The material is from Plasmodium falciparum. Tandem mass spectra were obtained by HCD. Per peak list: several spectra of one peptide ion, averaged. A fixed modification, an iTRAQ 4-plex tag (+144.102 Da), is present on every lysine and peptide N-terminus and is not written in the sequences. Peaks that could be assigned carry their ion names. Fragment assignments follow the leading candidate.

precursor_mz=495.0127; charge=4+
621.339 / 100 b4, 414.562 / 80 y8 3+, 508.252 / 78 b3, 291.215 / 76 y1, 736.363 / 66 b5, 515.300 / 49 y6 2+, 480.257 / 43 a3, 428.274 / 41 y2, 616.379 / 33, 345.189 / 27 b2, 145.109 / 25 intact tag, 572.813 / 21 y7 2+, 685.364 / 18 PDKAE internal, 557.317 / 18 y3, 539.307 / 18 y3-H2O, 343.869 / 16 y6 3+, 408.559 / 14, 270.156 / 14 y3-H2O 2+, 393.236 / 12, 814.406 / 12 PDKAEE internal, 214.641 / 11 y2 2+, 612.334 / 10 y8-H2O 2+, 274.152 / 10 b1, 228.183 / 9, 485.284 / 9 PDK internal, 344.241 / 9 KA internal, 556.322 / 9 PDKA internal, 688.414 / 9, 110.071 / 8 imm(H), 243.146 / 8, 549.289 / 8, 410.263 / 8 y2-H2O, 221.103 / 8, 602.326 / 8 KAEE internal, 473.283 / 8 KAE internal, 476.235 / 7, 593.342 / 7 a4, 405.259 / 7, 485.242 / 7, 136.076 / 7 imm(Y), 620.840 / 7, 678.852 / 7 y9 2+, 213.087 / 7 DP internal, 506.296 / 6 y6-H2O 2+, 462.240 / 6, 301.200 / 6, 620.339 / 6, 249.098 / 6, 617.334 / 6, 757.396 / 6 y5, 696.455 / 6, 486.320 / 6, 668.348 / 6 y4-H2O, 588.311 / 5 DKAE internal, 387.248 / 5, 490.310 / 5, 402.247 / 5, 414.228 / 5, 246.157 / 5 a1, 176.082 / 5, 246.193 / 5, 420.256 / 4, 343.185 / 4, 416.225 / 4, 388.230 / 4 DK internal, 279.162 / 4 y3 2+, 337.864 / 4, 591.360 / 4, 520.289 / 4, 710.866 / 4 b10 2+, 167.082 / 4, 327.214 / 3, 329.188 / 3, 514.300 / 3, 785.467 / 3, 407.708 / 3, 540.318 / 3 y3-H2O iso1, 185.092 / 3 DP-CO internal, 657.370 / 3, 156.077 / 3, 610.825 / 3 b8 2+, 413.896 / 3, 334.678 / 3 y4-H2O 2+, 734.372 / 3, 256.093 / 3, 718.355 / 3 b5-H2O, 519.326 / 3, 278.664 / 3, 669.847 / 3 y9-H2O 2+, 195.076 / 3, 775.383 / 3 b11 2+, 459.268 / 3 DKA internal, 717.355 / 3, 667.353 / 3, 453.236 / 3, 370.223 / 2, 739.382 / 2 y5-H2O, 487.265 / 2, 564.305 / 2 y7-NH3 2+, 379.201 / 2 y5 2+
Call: EAYIDPDKAEEHK, high, 99%
Calculated monoisotopic mass: 1976.0216 Da; Matched intensity: 76%; Bonds covered: 11 of 12; Protein: Hsp70-Hsp90 organising protein (HOP, Q8ILC1); Residues: 370-382; Organism: Plasmodium falciparum